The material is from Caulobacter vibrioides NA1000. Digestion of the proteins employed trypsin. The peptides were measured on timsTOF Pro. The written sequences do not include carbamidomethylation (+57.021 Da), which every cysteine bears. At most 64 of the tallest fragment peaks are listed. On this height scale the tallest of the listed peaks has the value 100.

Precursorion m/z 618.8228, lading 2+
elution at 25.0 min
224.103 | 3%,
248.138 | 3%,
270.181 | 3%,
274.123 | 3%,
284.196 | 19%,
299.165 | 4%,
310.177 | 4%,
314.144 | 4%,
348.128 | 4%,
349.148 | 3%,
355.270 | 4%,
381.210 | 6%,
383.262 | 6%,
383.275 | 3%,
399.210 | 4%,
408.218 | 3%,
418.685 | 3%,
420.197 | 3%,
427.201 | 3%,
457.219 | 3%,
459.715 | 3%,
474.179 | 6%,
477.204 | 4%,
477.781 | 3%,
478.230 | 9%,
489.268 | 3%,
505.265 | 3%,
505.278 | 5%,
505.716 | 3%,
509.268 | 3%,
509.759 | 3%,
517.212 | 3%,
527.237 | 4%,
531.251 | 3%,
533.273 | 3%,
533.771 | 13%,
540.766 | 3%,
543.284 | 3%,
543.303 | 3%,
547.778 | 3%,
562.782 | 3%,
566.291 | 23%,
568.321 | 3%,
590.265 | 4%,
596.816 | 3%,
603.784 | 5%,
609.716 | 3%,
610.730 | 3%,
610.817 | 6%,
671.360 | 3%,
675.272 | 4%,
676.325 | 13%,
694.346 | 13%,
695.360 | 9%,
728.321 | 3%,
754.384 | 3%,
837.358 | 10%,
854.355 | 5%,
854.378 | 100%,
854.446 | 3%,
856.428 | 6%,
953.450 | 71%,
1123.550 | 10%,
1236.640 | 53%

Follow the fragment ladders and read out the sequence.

Precursor (2+) at m/z 618.8228: neutral mass 1235.631 Da.

y ladder from the C-terminus, baseline water + proton = 19.018:
y2 310.177: +291.159 = a mass that would fit K + Y
y3 381.210: +71.033 = A
y4 509.268: +128.058 = Q
y5 566.291: +57.023 = G
y6 694.346: +128.055 = Q
y7 854.378: +160.032 = C(+57.02)
y8 953.450: +99.072 = V
y10 1123.550: +170.100 = a mass that would fit A + V, or G + L/I
MH+ minus the last y ion: 113.09 = L/I

Here is the b series, read from the N-terminus and starting from a proton (1.007):
b ion 284.196: +283.189 = a gap, not read here
b ion 383.262: +99.066 = V
b ion 543.303: +160.041 = C(+57.02)
b ion 671.360: +128.057 = Q
b ion 856.428: +185.068 = a mass that would fit A + N, or G + Q
Remainder from the last b ion to MH+ minus water: 362.20 = a gap, not read here

What the steps support is L<170.100>VCQGQA<291.159>; they leave the rest open. L stands for leucine or isoleucine, which have the same mass.

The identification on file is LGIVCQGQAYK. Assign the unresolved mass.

170.100: GI, 170.106 by calculation
291.159: YK, 291.158 by calculation
The peptide's calculated mass is 1235.633 Da.

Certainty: 99%
Assignments: internal GIV = 270.18 | b3 = 284.20 | y2 = 310.18 | internal QGQ = 314.14 | a4 = 355.27 | y3 = 381.21 | b4 = 383.26 | y4 = 509.27 | y9++ = 533.77 | b5 = 543.30 | y5 = 566.29 | b6 = 671.36 | y6 = 694.35 | y7-NH3 = 837.36 | y7 = 854.38 | b8 = 856.43 | y8 = 953.45 | y10 = 1123.55 | precursor = 1236.64